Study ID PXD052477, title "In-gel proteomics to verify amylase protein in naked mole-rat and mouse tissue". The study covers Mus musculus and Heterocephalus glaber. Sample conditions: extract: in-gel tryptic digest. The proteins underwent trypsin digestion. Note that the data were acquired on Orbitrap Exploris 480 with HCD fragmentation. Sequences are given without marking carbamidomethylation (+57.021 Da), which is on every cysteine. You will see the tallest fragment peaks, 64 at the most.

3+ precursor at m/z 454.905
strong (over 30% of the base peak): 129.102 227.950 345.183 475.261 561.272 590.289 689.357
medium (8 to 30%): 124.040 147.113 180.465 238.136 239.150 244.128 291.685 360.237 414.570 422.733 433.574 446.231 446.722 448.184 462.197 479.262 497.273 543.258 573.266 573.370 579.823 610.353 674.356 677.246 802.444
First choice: GM(+15.99)DKLIVDDRGK
Match confidence: 90%
Modifications: oxidation on M2 | Formula: C56H99N17O20S | Explained intensity: 69% | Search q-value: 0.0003 | Precursor neutral mass: 1361.693 Da
Fragment assignments: y1-H2O 129.102, y1 147.113, y4 2+ 238.136, internal DK 244.128, y6 2+ 345.183, y3 360.237, precursor-CH4SO 3+ 433.574, b4 448.184, y4 475.261, b5-CH4SO 497.273, b5-H2O 543.258, b5 561.272, y5-NH3 573.266, y10 2+ 579.823, y5 590.289, b6-CH4SO 610.353, b6 674.356, y6 689.357, y7 802.444